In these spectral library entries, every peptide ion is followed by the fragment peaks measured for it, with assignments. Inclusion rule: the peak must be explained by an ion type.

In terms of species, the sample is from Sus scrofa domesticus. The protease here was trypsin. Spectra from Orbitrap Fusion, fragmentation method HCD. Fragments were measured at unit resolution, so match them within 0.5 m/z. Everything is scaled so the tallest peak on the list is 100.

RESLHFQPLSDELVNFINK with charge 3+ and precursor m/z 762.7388
> 129.12(79.0) a1 or y1-H2O
> 147.18(71.6) y1
> 243.35(32.8) y2-H2O
> 261.19(73.8) y2
> 312.37(92.5) b5++
> 374.59(26.0) y3
> 450.16(89.4) b7++
> 486.37(62.6) b4
> 623.60(90.9) b5
> 624.60(46.1) b5 13C
> 635.55(33.0) y5
> 655.83(43.8) b11++
> 720.84(51.3) b12++
> 770.63(41.4) b6
> 826.70(33.5) b14++
> 898.77(100.0) b7
> 899.84(29.0) b7 13C
> 1388.93(28.5) y12
Match confidence: almost certain